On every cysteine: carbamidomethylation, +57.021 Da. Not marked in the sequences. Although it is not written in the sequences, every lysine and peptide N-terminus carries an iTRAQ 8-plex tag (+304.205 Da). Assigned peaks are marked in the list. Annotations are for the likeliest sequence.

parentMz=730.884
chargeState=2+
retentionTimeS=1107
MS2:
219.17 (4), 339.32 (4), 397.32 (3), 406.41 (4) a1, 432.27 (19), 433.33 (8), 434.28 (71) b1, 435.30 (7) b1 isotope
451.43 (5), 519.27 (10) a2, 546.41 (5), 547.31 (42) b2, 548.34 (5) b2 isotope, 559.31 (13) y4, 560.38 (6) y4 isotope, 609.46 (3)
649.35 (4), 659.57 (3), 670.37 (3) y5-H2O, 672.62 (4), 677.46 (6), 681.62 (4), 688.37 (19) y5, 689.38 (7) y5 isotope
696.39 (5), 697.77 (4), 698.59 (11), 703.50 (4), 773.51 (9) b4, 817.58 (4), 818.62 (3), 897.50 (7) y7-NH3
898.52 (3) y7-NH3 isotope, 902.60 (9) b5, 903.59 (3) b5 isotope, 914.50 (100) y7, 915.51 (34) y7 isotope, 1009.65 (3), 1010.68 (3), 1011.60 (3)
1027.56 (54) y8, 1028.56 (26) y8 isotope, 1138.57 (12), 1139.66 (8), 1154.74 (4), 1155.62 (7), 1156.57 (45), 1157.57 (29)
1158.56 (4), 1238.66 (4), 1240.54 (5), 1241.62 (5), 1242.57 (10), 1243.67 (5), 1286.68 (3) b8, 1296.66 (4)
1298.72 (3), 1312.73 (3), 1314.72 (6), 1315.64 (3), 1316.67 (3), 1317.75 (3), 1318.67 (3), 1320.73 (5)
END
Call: ELPEEQQQR - 99%
Modifications: only the fixed ones
Theoretical neutral mass: 1459.7574 Da
Intensity explained: 61%
Bond coverage: 5 of 8
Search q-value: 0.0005
Order not shown by the fragments: P3-E4

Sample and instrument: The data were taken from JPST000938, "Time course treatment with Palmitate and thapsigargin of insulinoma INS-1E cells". Organism: Rattus rattus. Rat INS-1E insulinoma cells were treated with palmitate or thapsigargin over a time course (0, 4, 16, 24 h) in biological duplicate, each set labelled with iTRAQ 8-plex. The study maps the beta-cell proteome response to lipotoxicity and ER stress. Recorded for this sample: material: INS-1E insulinoma cells; strain: INS-1E. The digesting enzyme was trypsin. MS instrument: LTQ Orbitrap Velos | fragmentation: CID. Fragments were measured at unit resolution, so match them within 0.5 m/z.